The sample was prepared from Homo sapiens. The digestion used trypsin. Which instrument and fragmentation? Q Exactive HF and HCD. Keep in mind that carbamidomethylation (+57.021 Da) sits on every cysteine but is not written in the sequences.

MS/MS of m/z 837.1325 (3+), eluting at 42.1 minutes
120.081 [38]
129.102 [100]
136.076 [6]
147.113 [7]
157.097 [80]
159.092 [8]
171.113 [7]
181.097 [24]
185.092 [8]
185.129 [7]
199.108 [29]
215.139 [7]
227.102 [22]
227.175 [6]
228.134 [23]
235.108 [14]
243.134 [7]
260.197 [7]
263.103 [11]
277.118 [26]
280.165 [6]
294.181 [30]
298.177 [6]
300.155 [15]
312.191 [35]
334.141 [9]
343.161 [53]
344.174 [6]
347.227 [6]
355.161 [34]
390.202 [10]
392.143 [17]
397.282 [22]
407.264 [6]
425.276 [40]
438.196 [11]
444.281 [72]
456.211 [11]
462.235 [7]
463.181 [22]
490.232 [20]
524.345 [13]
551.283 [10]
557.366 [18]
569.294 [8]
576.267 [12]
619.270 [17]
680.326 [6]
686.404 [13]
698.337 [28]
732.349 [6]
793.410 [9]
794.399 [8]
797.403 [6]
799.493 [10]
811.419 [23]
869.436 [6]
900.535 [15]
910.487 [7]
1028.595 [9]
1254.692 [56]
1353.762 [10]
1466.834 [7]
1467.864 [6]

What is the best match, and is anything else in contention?
  [Carbamyl]-IADFELPTIIVPEQTIEIPSIK	probable

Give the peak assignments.
Imm-F (120.081) | a1 (129.102) | y1 (147.113) | b1 (157.097) | int(PT-CO) (171.113) | int(PT-H2O) (181.097) | int(PS) (185.092) | int(PT) (199.108) | int(TI) (215.139) | int(PE) (227.102) | int(II) (227.175) | b2 (228.134) | int(DF-CO) (235.108) | int(EL) (243.134) | y2 (260.197) | int(DF) (263.103) | int(FE) (277.118) | int(IPS-H2O) (280.165) | int(LPT-H2O) (294.181) | int(IPS) (298.177) | int(LPT) (312.191) | int(ADF) (334.141) | b3 (343.161) | y3 (347.227) | int(PEQ) (355.161) | int(FEL) (390.202) | int(DFE) (392.143) | int(LPTI) (425.276) | y4 (444.281) | int(PEQT) (456.211) | a4 (462.235) | int(ADFE) (463.181) | b4 (490.232) | int(PTIIV) (524.345) | y5 (557.366) | int(PEQTI) (569.294) | b5 (619.270) | y6 (686.404) | int(PEQTIE) (698.337) | b6 (732.349) | y7 (799.493) | y8 (900.535) | y9 (1028.595) | y11 (1254.692) | y12 (1353.762) | y13 (1466.834)

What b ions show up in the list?
b1, b2, b3, b4, b5 and b6.

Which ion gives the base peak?
The identity of the m/z 129.102 peak is a1: the first residue (I), charge 1+, minus CO.

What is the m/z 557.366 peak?
m/z 557.366 is assigned as y5, that is, the last 5 residues (IPSIK), charge 1+.